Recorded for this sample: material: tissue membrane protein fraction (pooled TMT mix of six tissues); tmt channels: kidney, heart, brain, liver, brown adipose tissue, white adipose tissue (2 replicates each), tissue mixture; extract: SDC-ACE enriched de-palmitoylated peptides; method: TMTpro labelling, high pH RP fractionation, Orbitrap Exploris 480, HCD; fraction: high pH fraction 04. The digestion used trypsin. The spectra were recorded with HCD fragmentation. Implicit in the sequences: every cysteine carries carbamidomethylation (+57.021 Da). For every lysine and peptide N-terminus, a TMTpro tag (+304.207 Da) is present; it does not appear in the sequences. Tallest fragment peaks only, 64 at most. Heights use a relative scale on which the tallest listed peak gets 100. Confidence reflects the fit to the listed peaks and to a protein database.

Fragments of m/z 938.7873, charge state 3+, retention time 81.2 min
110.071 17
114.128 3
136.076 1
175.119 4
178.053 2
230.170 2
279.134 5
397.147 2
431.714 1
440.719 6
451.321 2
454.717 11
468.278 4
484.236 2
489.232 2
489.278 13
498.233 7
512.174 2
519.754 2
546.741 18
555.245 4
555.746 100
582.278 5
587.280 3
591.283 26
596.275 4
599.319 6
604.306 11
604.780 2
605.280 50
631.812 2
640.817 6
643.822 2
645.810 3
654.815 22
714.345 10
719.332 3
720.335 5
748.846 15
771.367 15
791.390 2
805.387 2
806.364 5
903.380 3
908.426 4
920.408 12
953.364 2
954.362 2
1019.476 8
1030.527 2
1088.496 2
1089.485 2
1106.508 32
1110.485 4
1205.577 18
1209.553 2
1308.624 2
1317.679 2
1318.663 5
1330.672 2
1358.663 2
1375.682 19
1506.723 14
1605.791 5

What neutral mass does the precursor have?
By the relation M = (m/z − 1.00728) × 3, M is 2813.340 Da.

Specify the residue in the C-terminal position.
R, arginine.

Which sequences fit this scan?
YMN[Deamidated]GHSDVVMGLVSVNSDDLNSR (99%)

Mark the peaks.
110.07 -> imm. H | 136.08 -> imm. Y | 175.12 -> y1 | 397.15 -> internal N[Deamidated]GHS | 454.72 -> b5(2+) | 468.28 -> b1 | 489.23 -> b6-H2O(2+) | 489.28 -> y4 | 498.23 -> b6(2+) | 546.74 -> b7-H2O(2+) | 555.75 -> b7(2+) | 587.28 -> y5-NH3 | 596.28 -> b8-H2O(2+) | 599.32 -> b2 | 604.31 -> y5 | 605.28 -> b8(2+) | 645.81 -> b9-H2O(2+) | 654.82 -> b9(2+) | 714.35 -> b3 | 719.33 -> y6 | 720.34 -> b10(2+) | 748.85 -> b11(2+) | 771.37 -> b4 | 805.39 -> b12(2+) | 806.36 -> y7 | 903.38 -> y8-NH3 | 908.43 -> b5 | 920.41 -> y8 | 1019.48 -> y9 | 1088.50 -> y10-H2O | 1089.49 -> y10-NH3 | 1106.51 -> y10 | 1110.49 -> b7 | 1205.58 -> y11 | 1209.55 -> b8 | 1308.62 -> b9 | 1318.66 -> y12 | 1358.66 -> y13-NH3 | 1375.68 -> y13 | 1506.72 -> y14 | 1605.79 -> y15

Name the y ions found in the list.
y1, y4, y5, y6, y7, y8, y9, y10, y11, y12, y13, y14 and y15.

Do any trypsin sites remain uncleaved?
Zero missed sites.

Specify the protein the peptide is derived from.
Cystathionine gamma-lyase (Cth, Q8VCN5, Mus musculus), residues 212 to 234.